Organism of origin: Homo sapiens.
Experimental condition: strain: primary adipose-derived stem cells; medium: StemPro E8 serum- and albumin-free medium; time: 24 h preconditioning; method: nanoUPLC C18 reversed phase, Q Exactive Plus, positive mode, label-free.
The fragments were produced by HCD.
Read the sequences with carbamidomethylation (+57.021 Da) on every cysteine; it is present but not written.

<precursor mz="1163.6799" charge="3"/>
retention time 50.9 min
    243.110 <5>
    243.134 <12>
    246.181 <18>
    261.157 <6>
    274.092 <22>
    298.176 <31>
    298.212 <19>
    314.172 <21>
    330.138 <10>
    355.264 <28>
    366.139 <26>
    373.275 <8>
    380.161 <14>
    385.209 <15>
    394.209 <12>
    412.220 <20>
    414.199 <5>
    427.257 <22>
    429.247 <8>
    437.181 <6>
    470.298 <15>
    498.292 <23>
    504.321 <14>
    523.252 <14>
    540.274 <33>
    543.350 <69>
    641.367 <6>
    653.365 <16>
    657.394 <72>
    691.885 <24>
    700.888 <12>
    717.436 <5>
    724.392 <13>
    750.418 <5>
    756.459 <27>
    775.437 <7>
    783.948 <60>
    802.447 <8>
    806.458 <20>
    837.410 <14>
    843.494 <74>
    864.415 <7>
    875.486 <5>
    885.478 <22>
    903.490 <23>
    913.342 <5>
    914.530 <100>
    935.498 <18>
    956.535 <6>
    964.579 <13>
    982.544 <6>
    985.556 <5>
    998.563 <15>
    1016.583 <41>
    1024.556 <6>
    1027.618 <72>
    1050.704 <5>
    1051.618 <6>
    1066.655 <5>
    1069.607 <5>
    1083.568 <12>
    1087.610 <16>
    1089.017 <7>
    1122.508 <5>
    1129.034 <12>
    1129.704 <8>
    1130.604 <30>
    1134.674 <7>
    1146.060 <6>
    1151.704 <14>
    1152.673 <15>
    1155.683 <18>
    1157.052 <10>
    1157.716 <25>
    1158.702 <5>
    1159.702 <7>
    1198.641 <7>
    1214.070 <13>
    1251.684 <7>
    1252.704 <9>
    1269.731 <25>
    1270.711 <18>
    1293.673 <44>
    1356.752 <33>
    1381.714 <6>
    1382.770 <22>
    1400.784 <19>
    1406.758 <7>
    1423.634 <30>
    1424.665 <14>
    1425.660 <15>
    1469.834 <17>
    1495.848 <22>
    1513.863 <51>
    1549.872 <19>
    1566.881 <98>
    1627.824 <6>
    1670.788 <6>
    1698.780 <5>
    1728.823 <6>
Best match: RPRALLEAPLKQSTFTLPLSNQLASVNPSLVK [0.90]
Modifications: none | Molecular formula: C157H266N44O45 | Theoretical neutral mass: 3487.9879 Da | Explained intensity: 50% | Backbone bonds with an ion: 12 of 31 | Protein: Latent-transforming growth factor beta-binding protein 2 (LTBP2, Q14767) | Location: 444-475 | Precursor neutral mass: 3488.018 Da | Order taken from the database: R1-L17, P28-L30, V31-K32
Peak assignments:
914.530: y9
1566.881: y15
843.494: y8
657.394: y6
1027.618: y10
543.350: y5
783.948: y15++
540.274: internal PLSNQ
1356.752: y13
298.176: internal PLS
756.459: y7
1269.731: y12
427.257: internal ALLE
1382.770: y26-H2O++
1495.848: y28-H2O++
314.172: internal LEA
412.220: internal PLSN
298.212: internal ALL
1549.872: y15-NH3
246.181: y2
1155.683: y11
1469.834: y14
653.365: internal PLSNQL
243.134: internal LE
1252.704: y12-NH3
775.437: y15-NH3++
243.110: internal NQ